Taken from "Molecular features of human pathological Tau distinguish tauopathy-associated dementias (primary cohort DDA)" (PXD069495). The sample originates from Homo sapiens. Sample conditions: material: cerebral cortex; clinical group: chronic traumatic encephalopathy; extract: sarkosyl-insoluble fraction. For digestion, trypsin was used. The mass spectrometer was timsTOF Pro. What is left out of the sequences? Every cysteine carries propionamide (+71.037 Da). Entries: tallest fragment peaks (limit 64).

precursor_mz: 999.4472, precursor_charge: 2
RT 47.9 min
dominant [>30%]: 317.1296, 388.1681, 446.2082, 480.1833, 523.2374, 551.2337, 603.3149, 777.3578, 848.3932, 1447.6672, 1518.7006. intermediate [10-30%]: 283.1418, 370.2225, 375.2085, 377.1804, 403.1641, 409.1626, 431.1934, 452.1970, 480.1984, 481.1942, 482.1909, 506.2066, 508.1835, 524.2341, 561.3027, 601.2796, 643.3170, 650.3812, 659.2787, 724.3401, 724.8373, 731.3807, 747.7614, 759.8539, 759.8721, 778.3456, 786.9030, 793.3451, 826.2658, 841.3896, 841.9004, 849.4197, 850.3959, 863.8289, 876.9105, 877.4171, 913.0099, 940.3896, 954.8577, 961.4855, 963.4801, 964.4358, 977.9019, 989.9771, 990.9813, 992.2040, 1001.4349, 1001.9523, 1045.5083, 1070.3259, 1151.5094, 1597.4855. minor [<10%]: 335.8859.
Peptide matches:
* ACAYAPSGCAIACGGLDNK (fairly confident, 90%)
Elemental formula: C82H132N24O28S3 | Theoretical neutral mass: 1996.8805 Da | Bond coverage: 8 of 18 | From protein: Guanine nucleotide-binding protein subunit beta-5 (GNB5, O14775) | Residues: 152-170 | Observed mass: 1996.880 Da | Cleavage: one end was not made by the enzyme
Labelled peaks:
603.3149	y6+
777.3578	y7+
848.3932	y8+
961.4855	y9+
1447.6672	y14+
724.3401	y14++
1518.7006	y15+
759.8539	y15++
841.3896	y16++
876.9105	y17++
317.1296	b3+
480.1984	b4+
551.2337	b5+
452.1970	a4+
523.2374	a5+
724.8373	y14++ 13C
877.4171	y17++ 13C